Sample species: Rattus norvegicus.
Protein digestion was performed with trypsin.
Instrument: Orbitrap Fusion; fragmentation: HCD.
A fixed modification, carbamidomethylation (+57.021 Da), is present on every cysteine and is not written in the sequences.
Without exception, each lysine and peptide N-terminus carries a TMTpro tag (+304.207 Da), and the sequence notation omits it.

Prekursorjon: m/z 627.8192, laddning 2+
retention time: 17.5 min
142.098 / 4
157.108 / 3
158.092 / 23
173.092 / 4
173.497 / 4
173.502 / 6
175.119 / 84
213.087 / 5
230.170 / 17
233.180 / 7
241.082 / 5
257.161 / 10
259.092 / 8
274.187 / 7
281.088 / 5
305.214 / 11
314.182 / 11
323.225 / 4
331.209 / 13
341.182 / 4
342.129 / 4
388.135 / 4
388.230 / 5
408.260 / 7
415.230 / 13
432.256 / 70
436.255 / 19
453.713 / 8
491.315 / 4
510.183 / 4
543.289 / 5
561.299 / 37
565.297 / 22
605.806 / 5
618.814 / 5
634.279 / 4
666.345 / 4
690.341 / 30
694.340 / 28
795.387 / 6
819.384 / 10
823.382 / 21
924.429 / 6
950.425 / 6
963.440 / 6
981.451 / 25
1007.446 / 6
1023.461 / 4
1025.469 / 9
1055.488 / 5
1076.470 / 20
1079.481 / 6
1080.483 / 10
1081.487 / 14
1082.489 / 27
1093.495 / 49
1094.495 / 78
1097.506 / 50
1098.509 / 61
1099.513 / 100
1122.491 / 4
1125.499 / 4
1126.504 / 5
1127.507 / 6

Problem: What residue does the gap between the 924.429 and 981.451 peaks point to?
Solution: The gap equals 57.022 and corresponds to glycine (G), which has a residue mass of 57.021.

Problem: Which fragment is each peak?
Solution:
157.11 → y1-18
158.09 → y1-17
175.12 → y1
241.08 → internal-EE-18
257.16 → y2-17
259.09 → internal-EE
274.19 → y2
305.21 → whole tag
314.18 → y3-17
331.21 → y3
388.14 → internal-EEE
408.26 → a1
415.23 → y4-17
432.26 → y4
436.26 → b1
543.29 → y5-18
561.30 → y5
565.30 → b2
618.81 → p-18^2+
666.35 → a3
690.34 → y6
694.34 → b3
795.39 → a4
819.38 → y7
823.38 → b4
924.43 → b5
963.44 → b6-18
981.45 → b6

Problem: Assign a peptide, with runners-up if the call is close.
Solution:
#1 MEEETGVR, 0.99

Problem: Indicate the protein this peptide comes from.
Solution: Pinin (Pnn, D3ZAY8), residues 365 to 372.

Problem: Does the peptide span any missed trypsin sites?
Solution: No missed sites.

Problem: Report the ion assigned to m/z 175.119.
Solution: Ion: y1. m/z: 175.119. Corresponds to the last residue (R), charge 1+.